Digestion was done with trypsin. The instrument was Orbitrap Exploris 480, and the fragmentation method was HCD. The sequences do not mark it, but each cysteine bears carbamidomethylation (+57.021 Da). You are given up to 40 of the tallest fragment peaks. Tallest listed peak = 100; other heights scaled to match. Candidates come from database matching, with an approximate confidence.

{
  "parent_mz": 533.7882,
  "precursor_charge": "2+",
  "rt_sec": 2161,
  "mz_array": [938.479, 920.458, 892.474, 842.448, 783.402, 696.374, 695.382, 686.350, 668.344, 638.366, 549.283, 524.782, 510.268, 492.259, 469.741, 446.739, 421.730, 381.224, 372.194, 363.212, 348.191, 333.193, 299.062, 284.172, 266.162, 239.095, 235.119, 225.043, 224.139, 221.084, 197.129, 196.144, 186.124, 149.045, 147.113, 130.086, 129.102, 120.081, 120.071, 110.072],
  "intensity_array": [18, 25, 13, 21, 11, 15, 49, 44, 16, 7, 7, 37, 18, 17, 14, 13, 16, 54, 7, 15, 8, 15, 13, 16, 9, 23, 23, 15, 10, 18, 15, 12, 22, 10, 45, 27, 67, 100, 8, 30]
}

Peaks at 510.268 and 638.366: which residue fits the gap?
With a residue mass of 128.095, lysine (K) matches the gap of 128.098.

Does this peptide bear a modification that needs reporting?
Yes. On the peptide: cyclisation to pyroglutamate on the N-terminus.

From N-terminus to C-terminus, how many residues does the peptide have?
It has 9 residues.

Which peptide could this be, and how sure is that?
(pyro)-QLFGKEPHK
Chance of being right: 0.99
Could also be: none close

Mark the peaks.
Imm-F	120.08
y1-H2O	129.10
y3	381.22
y6	695.38
y1	147.11
b6	686.35
parent-H2O 2+	524.78
Imm-H	110.07
y1-NH3	130.09
b8	920.46
int. PH	235.12
int. GK	186.12
y7	842.45
y4	510.27
y4-H2O	492.26
y7 2+	421.73
y2	284.17
b6-H2O	668.34
int. FGK	333.19
a2	197.13
y3-H2O	363.21
b7	783.40
y2-H2O	266.16
y6 2+	348.19
b3	372.19
y5	638.37

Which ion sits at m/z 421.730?
The ion y7 2+ accounts for m/z 421.730: the last 7 residues (FGKEPHK), charge 2+.

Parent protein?
Chaperone protein DnaK (dnaK, Q1MN11, Rhizobium johnstonii), residues 350 to 358 (shared; other genes: 1).